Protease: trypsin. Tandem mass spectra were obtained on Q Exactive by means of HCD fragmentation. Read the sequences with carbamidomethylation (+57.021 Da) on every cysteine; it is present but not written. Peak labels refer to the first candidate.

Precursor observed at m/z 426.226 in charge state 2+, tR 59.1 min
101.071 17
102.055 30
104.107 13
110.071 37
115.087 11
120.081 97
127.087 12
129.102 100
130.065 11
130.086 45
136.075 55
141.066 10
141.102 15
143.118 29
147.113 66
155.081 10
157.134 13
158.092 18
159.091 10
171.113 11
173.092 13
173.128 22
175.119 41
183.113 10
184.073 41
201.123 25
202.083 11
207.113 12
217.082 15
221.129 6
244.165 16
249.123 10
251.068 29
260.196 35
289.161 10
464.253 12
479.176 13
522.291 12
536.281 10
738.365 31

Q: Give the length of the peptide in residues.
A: It has 7 residues.

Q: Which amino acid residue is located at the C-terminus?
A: Lysine, i.e. K.

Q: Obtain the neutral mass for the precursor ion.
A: By the relation M = (m/z − 1.00728) × 2, M is 850.437 Da.

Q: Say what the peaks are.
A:
147.11,y1 +K
260.20,y2 +L
522.29,y4 +FD
738.37,y6 +SE
201.12,b2 +LS
129.10,y1-H2O
130.09,y1-NH3
183.11,b2-H2O
173.13,a2
479.18,internal SEFD
102.06,immonium E
120.08,immonium F

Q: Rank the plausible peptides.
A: LSEFDLK (prob. 90%)

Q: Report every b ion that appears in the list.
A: b2.